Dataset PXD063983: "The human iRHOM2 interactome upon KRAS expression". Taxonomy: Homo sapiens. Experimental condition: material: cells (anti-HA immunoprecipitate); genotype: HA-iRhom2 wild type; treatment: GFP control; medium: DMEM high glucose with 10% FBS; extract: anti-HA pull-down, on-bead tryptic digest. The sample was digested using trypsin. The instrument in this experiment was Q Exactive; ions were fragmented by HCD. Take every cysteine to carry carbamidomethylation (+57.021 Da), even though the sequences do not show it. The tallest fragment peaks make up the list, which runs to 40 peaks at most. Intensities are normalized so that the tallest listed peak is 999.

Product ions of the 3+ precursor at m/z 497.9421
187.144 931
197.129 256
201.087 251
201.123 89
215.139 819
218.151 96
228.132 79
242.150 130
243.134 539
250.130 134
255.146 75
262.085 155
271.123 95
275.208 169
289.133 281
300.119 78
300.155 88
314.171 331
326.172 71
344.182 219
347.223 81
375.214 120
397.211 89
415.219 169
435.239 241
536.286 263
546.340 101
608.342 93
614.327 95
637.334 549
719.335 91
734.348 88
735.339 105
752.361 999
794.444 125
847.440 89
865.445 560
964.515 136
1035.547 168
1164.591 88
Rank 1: ITLEAVLN(deam)TTCKK
Probability: 99%
Mods: deamidation on N8
Formula: C64H114N16O22S
Error: +2.0 ppm
Intensity explained: 83%
Bond coverage: 10 of 12
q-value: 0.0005
Protein match: Zinc finger CCHC domain-containing protein 17 (ZCCHC17, Q9NP64)
Location: 123-135
Taxon: Homo sapiens
Precursor neutral mass: 1490.804 Da
Order not fixed by the main ion series: I1-T2
Interpreted peaks:
- a2, 187.144
- b2-H2O, 197.129
- int EA, 201.087
- b2, 215.139
- int LE, 243.134
- int TC, 262.085
- y2, 275.208
- int CK, 289.133
- int EAV, 300.155
- int LEA, 314.171
- int TLE-H2O, 326.172
- int TLE, 344.182
- int TLEA, 415.219
- y3, 435.239
- y4, 536.286
- y5, 637.334
- y6-H2O, 734.348
- y6-NH3, 735.339
- y6, 752.361
- y7-H2O, 847.440
- y7, 865.445
- y8, 964.515
- y9, 1035.547
- y10, 1164.591